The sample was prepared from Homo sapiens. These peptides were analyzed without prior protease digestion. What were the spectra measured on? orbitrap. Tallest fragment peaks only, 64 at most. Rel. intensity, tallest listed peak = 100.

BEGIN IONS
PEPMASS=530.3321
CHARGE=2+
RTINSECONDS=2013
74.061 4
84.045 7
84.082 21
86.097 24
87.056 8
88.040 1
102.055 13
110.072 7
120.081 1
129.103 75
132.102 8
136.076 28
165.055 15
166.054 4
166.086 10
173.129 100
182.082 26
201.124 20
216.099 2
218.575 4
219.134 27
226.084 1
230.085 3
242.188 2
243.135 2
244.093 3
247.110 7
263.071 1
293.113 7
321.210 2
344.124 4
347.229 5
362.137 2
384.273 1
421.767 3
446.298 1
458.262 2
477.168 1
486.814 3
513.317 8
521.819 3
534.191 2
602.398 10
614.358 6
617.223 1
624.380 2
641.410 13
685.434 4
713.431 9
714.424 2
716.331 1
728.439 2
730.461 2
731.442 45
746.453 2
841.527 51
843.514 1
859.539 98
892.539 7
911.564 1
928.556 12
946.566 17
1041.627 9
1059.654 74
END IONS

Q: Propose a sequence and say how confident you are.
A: {"SLKERVKSL": "secure"}

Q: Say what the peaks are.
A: 84.045 = immonium E-H2O, 84.082 = immonium K-NH3, 86.097 = immonium L/I, 102.055 = immonium E, 132.102 = y(1), 173.129 = a(2), 201.124 = b(2), 219.134 = y(2), 242.188 = int(LK), 347.229 = y(3), 384.273 = int(RVK), 446.298 = y(4), 458.262 = b(4), 486.814 = y(8)++, 513.317 = int(KERV), 521.819 = precursor-NH3++, 602.398 = y(5), 614.358 = b(5), 685.434 = a(6), 713.431 = b(6), 731.442 = y(6), 841.527 = b(7), 859.539 = y(7), 928.556 = b(8), 1059.654 = precursor

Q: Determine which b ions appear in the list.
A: b2, b4, b5, b6, b7 and b8.

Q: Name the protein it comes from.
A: ELKS/Rab6-interacting/CAST family member 1 (ERC1, Q8IUD2), residues 596 to 604.